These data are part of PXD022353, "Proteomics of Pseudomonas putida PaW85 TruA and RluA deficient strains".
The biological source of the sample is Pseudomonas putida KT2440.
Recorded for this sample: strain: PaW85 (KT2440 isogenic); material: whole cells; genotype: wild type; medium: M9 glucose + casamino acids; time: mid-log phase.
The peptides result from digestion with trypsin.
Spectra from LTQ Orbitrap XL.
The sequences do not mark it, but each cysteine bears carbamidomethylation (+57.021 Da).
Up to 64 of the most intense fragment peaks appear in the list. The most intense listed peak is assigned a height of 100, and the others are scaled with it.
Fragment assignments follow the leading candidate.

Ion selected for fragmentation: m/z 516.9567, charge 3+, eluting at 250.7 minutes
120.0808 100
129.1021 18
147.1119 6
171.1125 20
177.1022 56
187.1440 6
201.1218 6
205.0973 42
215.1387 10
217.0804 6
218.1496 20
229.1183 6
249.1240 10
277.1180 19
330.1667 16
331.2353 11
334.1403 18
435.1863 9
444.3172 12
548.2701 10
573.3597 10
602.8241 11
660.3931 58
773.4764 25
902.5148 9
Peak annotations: 147.1119 is y_1 +K, 218.1496 is y_2 +A, 331.2353 is y_3 +L, 444.3172 is y_4 +L, 573.3597 is y_5 +E, 660.3931 is y_6 +S, 773.4764 is y_7 +L, 902.5148 is y_8 +E, 215.1387 is b_2 +LT, 548.2701 is b_5 +GFE, 129.1021 is y_1-H2O, 201.1218 is y_2-NH3, 187.1440 is a_2, 177.1022 is internal-GF-CO, 205.0973 is internal-GF, 217.0804 is internal-SE, 229.1183 is internal-EV, 249.1240 is internal-FE-CO, 277.1180 is internal-FE, 330.1667 is internal-ELS, 334.1403 is internal-GFE, 435.1863 is internal-TGFE, 120.0808 is immonium F
Rank 1: LTGFEVELSELLAK 0.99
PTMs: none
Precursor error: +2.3 ppm
Backbone bonds with an ion: 10 of 13
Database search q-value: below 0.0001
Organism: Pseudomonas putida